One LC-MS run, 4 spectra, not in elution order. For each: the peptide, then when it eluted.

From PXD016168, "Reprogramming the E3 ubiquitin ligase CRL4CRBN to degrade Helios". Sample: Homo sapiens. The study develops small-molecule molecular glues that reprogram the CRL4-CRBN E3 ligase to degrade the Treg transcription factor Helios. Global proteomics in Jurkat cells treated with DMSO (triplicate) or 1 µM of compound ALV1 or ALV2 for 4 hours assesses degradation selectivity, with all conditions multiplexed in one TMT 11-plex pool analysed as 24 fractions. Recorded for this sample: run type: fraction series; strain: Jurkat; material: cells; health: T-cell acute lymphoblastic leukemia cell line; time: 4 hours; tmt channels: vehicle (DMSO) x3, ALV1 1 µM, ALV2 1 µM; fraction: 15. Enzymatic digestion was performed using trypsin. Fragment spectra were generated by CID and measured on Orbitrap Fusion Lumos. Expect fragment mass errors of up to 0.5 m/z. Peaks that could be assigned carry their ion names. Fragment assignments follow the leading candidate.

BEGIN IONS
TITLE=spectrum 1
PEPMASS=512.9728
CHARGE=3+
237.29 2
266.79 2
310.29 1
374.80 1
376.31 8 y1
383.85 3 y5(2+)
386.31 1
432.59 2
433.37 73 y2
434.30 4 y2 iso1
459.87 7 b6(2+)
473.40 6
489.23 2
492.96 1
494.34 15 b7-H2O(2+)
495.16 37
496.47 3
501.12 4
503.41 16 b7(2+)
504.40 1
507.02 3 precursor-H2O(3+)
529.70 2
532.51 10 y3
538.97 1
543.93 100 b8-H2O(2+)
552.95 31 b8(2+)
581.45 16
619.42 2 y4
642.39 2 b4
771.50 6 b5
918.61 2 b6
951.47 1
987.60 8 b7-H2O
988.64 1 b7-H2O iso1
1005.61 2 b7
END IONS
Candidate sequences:
1) (+229.16)-EGLIEFSVGK(+229.16)	99%
RT (min): 141.2

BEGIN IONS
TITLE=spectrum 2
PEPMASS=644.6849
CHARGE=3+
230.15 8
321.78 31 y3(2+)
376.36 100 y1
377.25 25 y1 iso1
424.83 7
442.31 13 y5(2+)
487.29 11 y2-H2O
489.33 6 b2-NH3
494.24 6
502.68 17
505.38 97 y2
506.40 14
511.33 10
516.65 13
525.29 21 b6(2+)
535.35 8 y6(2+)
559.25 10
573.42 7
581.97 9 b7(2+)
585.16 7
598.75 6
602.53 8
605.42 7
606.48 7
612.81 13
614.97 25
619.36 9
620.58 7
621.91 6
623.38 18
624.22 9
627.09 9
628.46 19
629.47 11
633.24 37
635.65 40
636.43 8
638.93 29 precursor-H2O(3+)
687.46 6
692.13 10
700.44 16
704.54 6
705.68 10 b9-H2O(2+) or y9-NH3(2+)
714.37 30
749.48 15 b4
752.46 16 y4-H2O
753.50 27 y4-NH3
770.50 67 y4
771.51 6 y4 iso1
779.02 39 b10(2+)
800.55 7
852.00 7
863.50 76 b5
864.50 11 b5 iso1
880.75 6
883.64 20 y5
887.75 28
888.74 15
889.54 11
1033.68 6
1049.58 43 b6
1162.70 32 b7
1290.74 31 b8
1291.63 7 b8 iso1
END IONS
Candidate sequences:
1) (+229.16)-YLENNWLQHEK(+229.16)	99%
RT (min): 99.7

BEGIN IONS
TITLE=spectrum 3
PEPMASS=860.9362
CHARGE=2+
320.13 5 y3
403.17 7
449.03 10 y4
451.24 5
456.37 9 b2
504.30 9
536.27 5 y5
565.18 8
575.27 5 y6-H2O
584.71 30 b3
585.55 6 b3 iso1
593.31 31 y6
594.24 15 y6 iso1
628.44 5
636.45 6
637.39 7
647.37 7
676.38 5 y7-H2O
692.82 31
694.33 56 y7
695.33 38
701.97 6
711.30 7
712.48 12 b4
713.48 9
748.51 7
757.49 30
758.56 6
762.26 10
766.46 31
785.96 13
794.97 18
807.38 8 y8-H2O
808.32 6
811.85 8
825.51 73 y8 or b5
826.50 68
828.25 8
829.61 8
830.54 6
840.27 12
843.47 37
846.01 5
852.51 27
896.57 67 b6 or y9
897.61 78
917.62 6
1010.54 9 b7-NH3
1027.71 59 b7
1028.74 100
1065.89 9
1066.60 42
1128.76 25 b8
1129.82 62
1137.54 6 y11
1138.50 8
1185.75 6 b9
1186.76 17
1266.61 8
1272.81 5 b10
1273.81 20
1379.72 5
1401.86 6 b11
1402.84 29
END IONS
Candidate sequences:
1) (+229.16)-LLQQLAMTGSEEGD	99%
RT (min): 166.4

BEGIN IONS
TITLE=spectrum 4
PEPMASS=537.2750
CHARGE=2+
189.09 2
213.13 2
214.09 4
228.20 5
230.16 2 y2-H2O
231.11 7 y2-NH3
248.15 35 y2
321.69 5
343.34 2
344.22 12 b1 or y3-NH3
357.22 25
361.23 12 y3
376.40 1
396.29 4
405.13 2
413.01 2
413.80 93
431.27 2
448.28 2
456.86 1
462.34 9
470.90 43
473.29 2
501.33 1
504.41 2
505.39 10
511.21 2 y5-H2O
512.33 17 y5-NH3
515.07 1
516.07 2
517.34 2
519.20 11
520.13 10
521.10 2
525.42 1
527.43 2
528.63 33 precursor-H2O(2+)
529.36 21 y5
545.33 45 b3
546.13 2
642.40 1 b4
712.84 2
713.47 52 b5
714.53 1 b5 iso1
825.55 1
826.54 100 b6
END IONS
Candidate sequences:
1) (+229.16)-NSNPALND	99%
RT (min): 19.8